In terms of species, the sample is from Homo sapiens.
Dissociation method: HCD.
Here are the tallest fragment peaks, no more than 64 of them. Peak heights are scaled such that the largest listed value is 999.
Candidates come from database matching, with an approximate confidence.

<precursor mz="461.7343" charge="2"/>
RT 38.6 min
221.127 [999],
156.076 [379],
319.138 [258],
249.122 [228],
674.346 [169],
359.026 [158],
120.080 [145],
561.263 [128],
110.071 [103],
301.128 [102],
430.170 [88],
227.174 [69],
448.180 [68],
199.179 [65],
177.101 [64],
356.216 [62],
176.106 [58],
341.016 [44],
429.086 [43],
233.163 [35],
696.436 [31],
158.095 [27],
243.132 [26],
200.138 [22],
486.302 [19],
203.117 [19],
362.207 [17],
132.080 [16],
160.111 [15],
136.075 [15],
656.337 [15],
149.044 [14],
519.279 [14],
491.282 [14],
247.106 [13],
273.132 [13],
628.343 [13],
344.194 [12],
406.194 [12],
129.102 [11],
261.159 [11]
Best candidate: TFLLEYH
Confidence in the match: 0.98
Monoisotopic mass: 921.4596 Da
Measured neutral mass: 921.454 Da
Order taken from the database: T1-F2
Explained peaks: 110.07 imm(H), 120.08 imm(F), 136.08 imm(Y), 156.08 y1, 199.18 int LL-CO, 221.13 a2, 227.17 int LL, 233.16 int FL-CO, 243.13 int LE, 249.12 b2, 261.16 int FL, 301.13 y2-H2O, 319.14 y2, 344.19 b3-H2O, 356.22 int LLE, 362.21 b3, 406.19 int LEY, 430.17 y3-H2O, 448.18 y3, 519.28 int LLEY, 561.26 y4, 656.34 y5-H2O, 674.35 y5